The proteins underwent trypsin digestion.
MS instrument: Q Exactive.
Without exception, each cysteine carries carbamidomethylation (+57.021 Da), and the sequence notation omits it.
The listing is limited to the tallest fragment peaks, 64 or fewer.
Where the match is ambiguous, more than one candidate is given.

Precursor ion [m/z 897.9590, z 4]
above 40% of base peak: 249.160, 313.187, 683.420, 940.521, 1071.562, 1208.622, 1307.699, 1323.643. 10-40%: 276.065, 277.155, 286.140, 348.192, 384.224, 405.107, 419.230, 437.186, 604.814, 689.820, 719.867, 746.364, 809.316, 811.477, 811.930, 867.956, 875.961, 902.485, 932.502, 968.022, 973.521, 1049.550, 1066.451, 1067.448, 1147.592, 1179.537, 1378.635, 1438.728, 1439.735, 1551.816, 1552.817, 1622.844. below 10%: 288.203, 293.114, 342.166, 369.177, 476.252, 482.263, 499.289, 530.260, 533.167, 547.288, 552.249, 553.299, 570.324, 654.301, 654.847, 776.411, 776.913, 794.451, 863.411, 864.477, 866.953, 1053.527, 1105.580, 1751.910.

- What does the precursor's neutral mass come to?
  A neutral mass of 3587.807 Da follows from (m/z − 1.00728) × 4.

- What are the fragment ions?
  288.20 [y2 +LR], 683.42 [y6], 811.48 [y7 +Q], 940.52 [y8 +E], 1071.56 [y9 +M], 1208.62 [y10 +H], 604.81 [y10^2], 1307.70 [y11 +V], 1438.73 [y12 +M], 719.87 [y12^2], 1551.82 [y13 +L], 776.41 [y13^2], 1622.84 [y14 +A], 811.93 [y14^2], 875.96 [y15^2 +Q], 932.50 [y16^2 +L], 968.02 [y17^2 +A], 1049.55 [y18^2 +Y], 277.16 [b2 +YL], 437.19 [b3 +C], 809.32 [b6 +DEQ], 1066.45 [b8 +KE], 1179.54 [b9 +L], 654.30 [b10^2 +Q], 1378.64 [b11 +A], 689.82 [b11^2], 746.36 [b12^2 +L], 863.41 [b14^2 +YA], 794.45 [y7-NH3], 866.95 [y15-H2O^2], 249.16 [a2], 276.07 [int(CD)], 313.19 [int(LQA)], 348.19 [int(ALY)], 384.22 [int(ALQA)], 405.11 [int(CDE)], 419.23 [int(ALYA)], 476.25 [int(QALY)], 499.29 [int(QKEL)], 533.17 [int(CDEQ)], 776.91 [y13^2+i], 1067.45 [b8+i], 1439.74 [y12+i], 1552.82 [y13+i]

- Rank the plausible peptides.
  YLCDEQKELQALYALQALMVHMEQPANLLR - 99%

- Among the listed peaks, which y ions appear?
  y2, y6, y7, y8, y9, y10, y11, y12, y13, y14, y15, y16, y17 and y18.